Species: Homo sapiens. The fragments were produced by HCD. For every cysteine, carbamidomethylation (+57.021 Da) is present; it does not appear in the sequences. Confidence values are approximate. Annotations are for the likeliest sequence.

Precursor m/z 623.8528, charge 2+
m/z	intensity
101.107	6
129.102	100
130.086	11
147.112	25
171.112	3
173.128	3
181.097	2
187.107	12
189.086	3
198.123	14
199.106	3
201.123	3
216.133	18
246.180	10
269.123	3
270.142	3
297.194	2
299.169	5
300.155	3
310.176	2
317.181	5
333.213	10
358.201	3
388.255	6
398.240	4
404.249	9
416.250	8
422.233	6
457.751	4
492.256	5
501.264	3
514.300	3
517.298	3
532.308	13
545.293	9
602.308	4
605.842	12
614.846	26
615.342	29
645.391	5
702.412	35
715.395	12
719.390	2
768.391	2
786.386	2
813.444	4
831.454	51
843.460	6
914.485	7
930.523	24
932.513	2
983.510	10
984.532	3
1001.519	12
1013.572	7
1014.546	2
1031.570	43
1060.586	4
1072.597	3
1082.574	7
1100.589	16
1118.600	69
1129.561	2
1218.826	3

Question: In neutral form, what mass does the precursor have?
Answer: The value is 1245.691 Da, the product of (m/z − 1.00728) and 2.

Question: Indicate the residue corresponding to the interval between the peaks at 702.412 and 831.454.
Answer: The two peaks differ by 129.042; this matches glutamate (E), residue mass 129.043.

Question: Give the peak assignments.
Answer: a1 at 101.11 | y1-H2O at 129.10 | y1-NH3 at 130.09 | y1 at 147.11 | GI internal at 171.11 | TV-CO internal at 173.13 | SV internal at 187.11 | ST internal at 189.09 | b2-H2O at 198.12 | b2-NH3 at 199.11 | TV internal at 201.12 | b2 at 216.13 | y2 at 246.18 | b3-H2O at 299.17 | b3-NH3 at 300.16 | b3 at 317.18 | y3 at 333.21 | b7^2 at 358.20 | a4 at 388.26 | b4-H2O at 398.24 | y4 at 404.25 | b4 at 416.25 | b8^2 at 422.23 | b9^2 at 457.75 | b10-H2O^2 at 492.26 | b10^2 at 501.26 | y5-H2O at 514.30 | a5 at 517.30 | y5 at 532.31 | b5 at 545.29 | b6 at 602.31 | p-H2O^2 at 614.85 | p-NH3^2 at 615.34 | y6 at 645.39 | y7 at 702.41 | b7 at 715.40 | y8-H2O at 813.44 | y8 at 831.45 | b8 at 843.46 | b9 at 914.49 | y9 at 930.52 | b10-H2O at 983.51 | b10 at 1001.52 | y10-NH3 at 1014.55 | y10 at 1031.57 | a11 at 1072.60 | b11-H2O at 1082.57 | b11 at 1100.59 | y11 at 1118.60

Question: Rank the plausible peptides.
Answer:
- KSTVEGIQASVK	firm, 99%

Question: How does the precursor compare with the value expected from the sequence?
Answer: Compared with the calculated m/z (623.8537), the error amounts to -1.5 ppm.

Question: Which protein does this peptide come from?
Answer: Vinculin (VCL, P18206), residues 655 to 666.

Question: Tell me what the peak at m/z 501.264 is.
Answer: The signal at m/z 501.264 corresponds to b10^2, namely the first 10 residues (KSTVEGIQAS), charge 2+.

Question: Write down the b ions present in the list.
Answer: b2, b3, b4, b5, b6, b7, b8, b9, b10 and b11.